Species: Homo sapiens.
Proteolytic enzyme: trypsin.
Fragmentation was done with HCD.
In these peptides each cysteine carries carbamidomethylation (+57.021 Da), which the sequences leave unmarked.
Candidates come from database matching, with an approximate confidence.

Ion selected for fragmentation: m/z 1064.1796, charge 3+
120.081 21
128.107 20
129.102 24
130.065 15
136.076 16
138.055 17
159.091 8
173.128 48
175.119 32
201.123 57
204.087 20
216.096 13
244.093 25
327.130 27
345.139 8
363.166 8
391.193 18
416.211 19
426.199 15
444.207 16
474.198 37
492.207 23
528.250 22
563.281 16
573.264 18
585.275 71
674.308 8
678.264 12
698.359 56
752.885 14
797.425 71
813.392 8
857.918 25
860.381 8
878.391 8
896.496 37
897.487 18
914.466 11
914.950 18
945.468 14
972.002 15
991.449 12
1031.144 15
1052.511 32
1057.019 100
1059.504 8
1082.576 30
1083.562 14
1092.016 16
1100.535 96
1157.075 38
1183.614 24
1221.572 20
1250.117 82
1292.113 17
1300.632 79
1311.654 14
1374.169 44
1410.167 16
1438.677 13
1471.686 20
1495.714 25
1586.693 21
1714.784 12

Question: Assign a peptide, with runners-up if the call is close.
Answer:
- VTN(+0.98)GAFTGEISPGMIKDCGATWVVLGHSER - 99%

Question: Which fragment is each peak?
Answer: y19 2+ = 1057.019, y20 2+ = 1100.535, y23 2+ = 1250.117, y24 2+ = 1300.632, y5 = 585.275, y7 = 797.425, b2 = 201.123, y6 = 698.359, a2 = 173.128, y25 2+ = 1374.169, y21 2+ = 1157.075, y8 = 896.496, y1 = 175.119, y9 = 1082.576, y28 2+ = 1495.714, int(N(+0.98)GA) = 244.093, y15 2+ = 857.918, y10 = 1183.614, y4 = 528.250, immonium F = 120.081, a5 = 416.211, y3 = 391.193, b6-H2O = 573.264, y24-NH3 2+ = 1292.113, b5 = 444.207, y20-NH3 2+ = 1092.016, b5-H2O = 426.199, y16 2+ = 914.466, b7-H2O = 674.308, b9-H2O = 860.381, immonium W = 159.091, b9 = 878.391, int(TN(+0.98)GA) = 345.139

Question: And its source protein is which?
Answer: Triosephosphate isomerase (TPI1, P60174), residues 70 to 99.

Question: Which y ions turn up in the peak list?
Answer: y1, y3, y4, y5, y6, y7, y8, y9, y10, y15, y16, y19, y20, y21, y23, y24, y25 and y28.

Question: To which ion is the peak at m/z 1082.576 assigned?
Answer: The ion observed at m/z 1082.576 is y9. It represents the last 9 residues (WVVLGHSER), charge 1+.

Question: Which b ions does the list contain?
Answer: b2, b5 and b9.